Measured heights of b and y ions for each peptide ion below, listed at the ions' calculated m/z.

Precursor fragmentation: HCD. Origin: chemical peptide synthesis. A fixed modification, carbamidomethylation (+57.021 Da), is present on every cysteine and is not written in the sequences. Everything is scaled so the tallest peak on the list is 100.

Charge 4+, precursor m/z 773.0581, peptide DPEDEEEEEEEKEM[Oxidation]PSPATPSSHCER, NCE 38
> 175.119	11 = y1
> 213.087	31 = b2
> 301.129	6 = y4++
> 304.162	3 = y2
> 342.130	35 = b3
> 344.645	6 = y5++
> 436.688	43 = y7++
> 457.157	21 = b4
> 464.192	13 = y3
> 487.211	8 = y8++
> 522.730	1 = y9++
> 571.256	15 = y10++
> 586.199	13 = b5
> 601.251	14 = y4
> 614.772	1 = y11++
> 663.288	4 = y17+++
> 688.283	17 = y5
> 715.242	10 = b6
> 775.315	29 = y6
> 801.338	2 = y14++
> 809.300	2 = b13++
> 844.284	7 = b7
> 872.368	100 = y7
> 882.817	2 = b14++
> 973.416	14 = y8
> 994.428	1 = y17++
> 1044.453	8 = y9
> 1102.370	2 = b9
> 1123.470	4 = y19++
> 1141.505	33 = y10
> 1228.537	3 = y11
> 1325.590	7 = y12

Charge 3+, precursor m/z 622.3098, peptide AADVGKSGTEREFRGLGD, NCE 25
> 134.045	3 = y1
> 143.081	13 = b2
> 191.066	1 = y2
> 258.108	38 = b3
> 357.177	6 = b4
> 414.198	4 = b5
> 475.246	3 = y8++
> 536.773	2 = b11++
> 618.802	6 = y11++
> 662.318	25 = y12++
> 664.341	2 = y6
> 726.365	14 = y13++
> 752.879	1 = b14++
> 754.876	100 = y14++
> 804.410	23 = y15++
> 861.924	39 = y16++
> 897.442	3 = y17++

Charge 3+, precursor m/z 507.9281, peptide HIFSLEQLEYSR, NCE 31
> 175.119	16 = y1
> 251.150	32 = b2
> 262.151	16 = y2
> 334.174	3 = y5++
> 364.192	6 = b6++
> 398.219	13 = b3
> 425.214	58 = y3
> 428.222	2 = b7++
> 484.764	2 = b8++
> 485.251	39 = b4
> 554.257	100 = y4
> 598.335	35 = b5
> 667.341	72 = y5
> 727.377	34 = b6
> 795.400	28 = y6
> 855.436	29 = b7
> 924.442	5 = y7
> 968.520	1 = b8

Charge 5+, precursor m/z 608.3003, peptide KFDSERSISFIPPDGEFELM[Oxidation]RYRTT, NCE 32
> 120.066	2 = y1
> 221.113	1 = y2
> 276.171	2 = b2
> 377.214	1 = y3
> 382.190	1 = b6++
> 391.198	3 = b3
> 425.706	2 = b7++
> 478.753	3 = y7++
> 482.248	5 = b8++
> 525.764	28 = b9++
> 540.278	3 = y4
> 543.274	5 = y8++
> 544.256	14 = y13+++
> 576.607	100 = y14+++
> 599.299	95 = b10++
> 616.808	10 = y9++
> 655.841	53 = b11++
> 681.330	1 = y10++
> 704.367	2 = b12++
> 709.840	26 = y11++
> 752.893	3 = b13++
> 763.373	2 = b6
> 767.354	19 = y12++
> 815.880	66 = y13++
> 833.406	7 = b21+++
> 864.406	20 = y14++
> 963.489	2 = b8
> 1041.494	1 = b18++
> 1050.521	4 = b9
> 1197.590	9 = b10

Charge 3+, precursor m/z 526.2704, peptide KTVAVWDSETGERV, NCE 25
> 118.086	11 = y1
> 230.150	2 = b2
> 230.629	1 = y4++
> 274.187	6 = y2
> 281.153	25 = y5++
> 329.218	9 = b3
> 343.205	9 = b6++
> 345.674	2 = y6++
> 389.190	7 = y7++
> 400.255	12 = b4
> 400.719	5 = b7++
> 403.230	6 = y3
> 444.235	9 = b8++
> 446.704	3 = y8++
> 460.251	73 = y4
> 499.324	80 = b5
> 508.756	7 = b9++
> 539.744	16 = y9++
> 559.280	7 = b10++
> 561.299	100 = y5
> 685.403	17 = b6
> 690.342	22 = y6
> 730.362	5 = b13++
> 777.374	22 = y7
> 800.430	27 = b7
> 887.462	12 = b8
> 892.401	15 = y8
> 1016.505	14 = b9

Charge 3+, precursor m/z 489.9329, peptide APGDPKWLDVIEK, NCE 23
> 147.113	2 = y1
> 169.097	6 = b2
> 226.119	1 = b3
> 244.658	1 = y4++
> 276.155	1 = y2
> 283.650	1 = b6++
> 302.171	1 = y5++
> 341.146	39 = b4
> 358.713	1 = y6++
> 376.690	1 = b7++
> 389.239	1 = y3
> 433.232	1 = b8++
> 451.753	2 = y7++
> 488.308	3 = y4
> 490.745	1 = b9++
> 515.800	2 = y8++
> 540.280	1 = b10++
> 564.327	100 = y9++
> 566.293	2 = b6
> 596.822	1 = b11++
> 603.335	4 = y5
> 621.840	1 = y10++
> 650.351	22 = y11++
> 661.343	1 = b12++
> 698.877	15 = y12++
> 716.419	3 = y6
> 752.373	1 = b7
> 865.457	1 = b8
> 902.498	5 = y7
> 1030.593	1 = y8
> 1127.646	1 = y9

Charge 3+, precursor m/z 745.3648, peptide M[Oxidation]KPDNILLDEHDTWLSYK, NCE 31
> 147.113	84 = y1
> 276.138	77 = b2
> 310.176	44 = y2
> 397.208	47 = y3
> 510.292	22 = y4
> 760.375	33 = y12++
> 797.419	31 = y6
> 828.428	26 = b7
> 873.938	18 = y14++
> 912.446	46 = y7
> 979.978	100 = y16++
> 1049.505	39 = y8
> 1178.548	22 = y9
> 1293.575	41 = y10
> 1406.659	30 = y11

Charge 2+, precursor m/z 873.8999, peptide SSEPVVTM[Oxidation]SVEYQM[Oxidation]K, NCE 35
> 147.113	28 = y1
> 175.071	41 = b2
> 294.148	98 = y2
> 304.114	22 = b3
> 401.167	42 = b4
> 422.207	33 = y3
> 500.235	38 = b5
> 524.228	7 = y8++
> 585.270	100 = y4
> 599.304	14 = b6
> 714.313	61 = y5
> 722.347	15 = y12++
> 813.381	22 = y6
> 900.413	62 = y7
> 1047.448	25 = y8
> 1148.496	51 = y9
> 1247.565	39 = y10
> 1346.633	5 = y11
> 1443.686	6 = y12

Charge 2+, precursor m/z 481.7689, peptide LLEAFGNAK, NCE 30
> 147.113	72 = y1
> 227.175	45 = b2
> 389.214	26 = y4
> 536.283	34 = y5
> 607.320	34 = y6
> 736.362	100 = y7
> 849.446	37 = y8

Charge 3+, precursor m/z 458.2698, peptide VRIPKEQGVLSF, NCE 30
> 166.086	100 = y1
> 253.118	37 = y2
> 256.177	13 = b2
> 297.708	1 = b5++
> 362.229	2 = b6++
> 369.261	22 = b3
> 426.259	4 = b7++
> 454.769	8 = b8++
> 466.314	2 = b4
> 504.303	19 = b9++
> 560.846	11 = b10++
> 594.409	6 = b5
> 604.362	8 = b11++
> 723.451	4 = b6
> 851.510	3 = b7
> 908.531	2 = b8
> 1007.600	1 = b9

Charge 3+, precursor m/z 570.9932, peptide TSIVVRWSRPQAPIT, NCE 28
> 120.066	52 = y1
> 189.087	15 = b2
> 233.150	1 = y2
> 302.171	2 = b3
> 328.708	1 = b6++
> 330.202	4 = y3
> 401.239	2 = y4
> 543.314	1 = b9++
> 591.841	1 = b10++
> 606.336	1 = y10++
> 626.351	1 = y6
> 655.870	11 = y11++
> 691.389	100 = b12++
> 705.404	26 = y12++
> 739.915	4 = b13++
> 761.946	35 = y13++
> 782.452	35 = y7
> 796.457	78 = b14++
> 805.462	12 = y14++
> 869.484	1 = y8
> 1055.563	1 = y9

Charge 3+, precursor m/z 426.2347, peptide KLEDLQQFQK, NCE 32
> 147.113	30 = y1
> 242.186	10 = b2
> 275.171	13 = y2
> 371.229	19 = b3
> 422.240	28 = y3
> 486.256	100 = b4
> 550.298	24 = y4
> 599.340	32 = b5
> 678.357	6 = y5
> 727.398	8 = b6
> 855.457	3 = b7

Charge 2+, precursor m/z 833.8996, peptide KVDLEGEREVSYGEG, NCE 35
> 205.082	9 = y2
> 228.171	29 = b2
> 262.103	20 = y3
> 343.198	42 = b3
> 425.167	11 = y4
> 456.282	10 = b4
> 512.199	5 = y5
> 528.770	14 = b9++
> 578.304	12 = b10++
> 585.324	11 = b5
> 621.820	24 = b11++
> 703.352	7 = b12++
> 731.862	9 = b13++
> 796.384	17 = b14++
> 896.411	33 = y8
> 927.489	7 = b8
> 1025.453	12 = y9
> 1056.532	19 = b9
> 1082.475	100 = y10
> 1155.600	11 = b10
> 1211.517	62 = y11
> 1242.632	18 = b11
> 1324.602	50 = y12
> 1439.629	73 = y13
> 1462.717	5 = b13
> 1538.697	17 = y14

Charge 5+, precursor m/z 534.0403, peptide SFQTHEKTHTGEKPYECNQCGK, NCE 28
> 147.113	5 = y1
> 204.134	9 = y2
> 235.108	40 = b2
> 246.615	3 = y4++
> 363.166	3 = b3
> 364.165	28 = y3
> 383.652	2 = y6++
> 399.860	2 = b10+++
> 464.214	3 = b4
> 480.233	3 = b8++
> 492.223	9 = y4
> 504.579	2 = b13+++
> 524.226	6 = y13+++
> 548.762	13 = b9++
> 569.912	4 = y14+++
> 578.232	5 = y9++
> 591.285	3 = b15+++
> 601.273	5 = b5
> 603.595	3 = y15+++
> 606.266	15 = y5
> 634.299	9 = b16+++
> 642.279	10 = y10++
> 646.293	100 = y16+++
> 687.643	6 = b17+++
> 689.307	11 = y17+++
> 725.657	7 = b18+++
> 734.993	11 = y18+++
> 735.311	27 = y12++
> 766.297	12 = y6
> 768.676	19 = y19+++
> 785.835	18 = y13++
> 895.340	4 = y7
> 1155.456	2 = y9